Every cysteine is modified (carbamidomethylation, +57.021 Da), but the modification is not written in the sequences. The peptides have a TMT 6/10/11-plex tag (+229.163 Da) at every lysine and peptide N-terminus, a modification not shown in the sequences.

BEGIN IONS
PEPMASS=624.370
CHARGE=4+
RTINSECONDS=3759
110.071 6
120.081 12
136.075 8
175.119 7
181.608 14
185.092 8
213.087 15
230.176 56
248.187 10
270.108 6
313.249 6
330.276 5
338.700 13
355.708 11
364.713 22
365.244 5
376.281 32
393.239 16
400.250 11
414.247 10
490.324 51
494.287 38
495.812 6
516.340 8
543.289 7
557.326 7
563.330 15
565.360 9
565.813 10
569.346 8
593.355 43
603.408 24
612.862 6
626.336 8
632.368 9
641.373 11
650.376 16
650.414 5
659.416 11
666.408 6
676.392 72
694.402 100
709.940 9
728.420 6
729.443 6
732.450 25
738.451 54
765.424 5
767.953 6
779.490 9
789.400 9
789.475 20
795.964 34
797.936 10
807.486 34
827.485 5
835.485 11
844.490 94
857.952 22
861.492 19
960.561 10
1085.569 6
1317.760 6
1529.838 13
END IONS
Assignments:
immonium Y 136.075
PD-CO internal 185.092
PD internal 213.087
PDG internal 270.108
a1 365.244
y1 376.281
b1 393.239
y2 490.324
b2 494.287
GTK internal 516.340
y11^3 563.330
a3 565.360
b3 593.355
y3 603.408
y7-H2O^2 650.414
y7^2 659.416
a4 666.408
b4-H2O 676.392
b4 694.402
y8^2 709.940
PDGTK internal 728.420
y9-H2O^2 729.443
y4 732.450
y9^2 738.451
b10^2 767.953
a5 779.490
b5-H2O 789.475
y10^2 795.964
b5 807.486
PDGTKV internal 827.485
y11-H2O^2 835.485
y11^2 844.490
y5 861.492
y6 960.561
Interpretation: YTVTLPDGTKVEELNK
Match confidence: 0.99
PTMs: only the fixed ones; Formula: C104[13C]12H191N22[15N]3O34; Calculated monoisotopic mass: 2493.4299 Da; Matched intensity: 70%; Bonds covered: 15 of 15; Protein match: Protein YdgH (ydgH, P76177); Species: Escherichia coli; Observed mass: 2493.451 Da

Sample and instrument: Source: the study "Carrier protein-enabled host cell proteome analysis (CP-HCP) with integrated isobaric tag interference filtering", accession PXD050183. The sample comes from Escherichia coli. Conditions of this sample: strain: DH5-alpha; material: cell lysate digest; medium: LB broth. Proteins were digested with trypsin. Instrument: Orbitrap Fusion (fragmentation by HCD).